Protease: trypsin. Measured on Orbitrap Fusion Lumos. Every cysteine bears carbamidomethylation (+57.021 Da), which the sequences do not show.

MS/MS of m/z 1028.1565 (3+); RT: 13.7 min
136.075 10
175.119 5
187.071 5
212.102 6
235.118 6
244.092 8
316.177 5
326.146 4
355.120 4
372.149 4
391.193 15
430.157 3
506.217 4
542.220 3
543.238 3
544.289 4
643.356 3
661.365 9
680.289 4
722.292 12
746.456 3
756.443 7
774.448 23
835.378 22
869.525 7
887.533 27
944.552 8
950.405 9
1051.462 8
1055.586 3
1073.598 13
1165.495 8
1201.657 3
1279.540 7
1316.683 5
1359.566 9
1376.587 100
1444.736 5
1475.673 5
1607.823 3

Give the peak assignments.
175.119 → y1
391.193 → y3
506.217 → y4
722.292 → y6
835.378 → y7
950.405 → y8
1051.462 → y9
1165.495 → y10
1279.540 → y11
1376.587 → y12
1475.673 → y13
235.118 → b2
661.365 → b6
774.448 → b7
887.533 → b8
944.552 → b9
1073.598 → b10
1201.657 → b11
1316.683 → b12
1444.736 → b13
1359.566 → y12-NH3
680.289 → y12-NH3++
316.177 → b3-H2O
544.289 → b5-H2O
643.356 → b6-H2O
756.443 → b7-H2O
869.525 → b8-H2O
1055.586 → b10-H2O
746.456 → a7
187.071 → int(GE)
212.102 → int(PN)
244.092 → int(QD)
326.146 → int(PNN)
372.149 → int(QDQ)
430.157 → int(GEQD)
542.220 → int(PNNTD)
136.075 → imm Y

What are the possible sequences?
HPVIDVLLGEQDQYVPNNTDLSEDSER - 0.99